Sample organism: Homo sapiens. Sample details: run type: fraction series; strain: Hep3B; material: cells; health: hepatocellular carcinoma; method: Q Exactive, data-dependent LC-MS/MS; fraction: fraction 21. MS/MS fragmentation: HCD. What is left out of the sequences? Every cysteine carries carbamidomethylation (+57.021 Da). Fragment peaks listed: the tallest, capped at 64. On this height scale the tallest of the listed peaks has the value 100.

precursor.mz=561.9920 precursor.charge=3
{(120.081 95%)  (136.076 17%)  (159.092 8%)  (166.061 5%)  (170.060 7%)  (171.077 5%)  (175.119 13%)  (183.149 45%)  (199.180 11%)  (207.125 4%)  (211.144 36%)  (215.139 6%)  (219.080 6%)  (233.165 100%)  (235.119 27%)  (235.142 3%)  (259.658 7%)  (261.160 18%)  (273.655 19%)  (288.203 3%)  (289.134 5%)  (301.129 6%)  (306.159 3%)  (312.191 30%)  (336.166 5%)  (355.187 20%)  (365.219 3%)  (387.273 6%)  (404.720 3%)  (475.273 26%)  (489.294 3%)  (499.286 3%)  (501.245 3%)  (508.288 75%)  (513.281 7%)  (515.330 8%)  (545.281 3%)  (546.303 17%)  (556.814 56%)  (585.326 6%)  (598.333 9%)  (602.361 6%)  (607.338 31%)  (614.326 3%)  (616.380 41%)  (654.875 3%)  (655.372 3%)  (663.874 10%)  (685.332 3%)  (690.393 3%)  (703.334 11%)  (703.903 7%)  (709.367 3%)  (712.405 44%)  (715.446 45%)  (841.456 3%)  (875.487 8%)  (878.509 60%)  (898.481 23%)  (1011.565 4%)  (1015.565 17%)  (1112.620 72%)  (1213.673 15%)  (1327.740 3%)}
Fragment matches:
175.119  y1
288.203  y2
387.273  y3
515.330  y4
616.380  y5
715.446  y6
878.509  y7
1015.565  y8
508.288  y8(2+)
1112.620  y9
556.814  y9(2+)
1213.673  y10
607.338  y10(2+)
663.874  y11(2+)
712.405  y12(2+)
475.273  y12(3+)
261.160  b2
585.326  b10(2+)
499.286  y8-18(2+)
598.333  y10-18(2+)
654.875  y11-18(2+)
655.372  y11-17(2+)
233.165  a2
183.149  internal LP-28
207.125  internal PH-28
211.144  internal LP
215.139  internal IT
235.119  internal PH
301.129  internal HY
312.191  internal PIT
336.166  internal TPH
501.245  internal HYVT
546.303  internal PITPH
709.367  internal PITPHY
120.081  Imm-F
136.076  Imm-Y
Top candidate: FLPITPHYVTQVIR
Posterior probability: 0.99
Also possible: none
Calculated monoisotopic mass: 1682.9508 Da
Precursor error: +2.0 ppm
Taxon: Homo sapiens
Observed mass: 1682.954 Da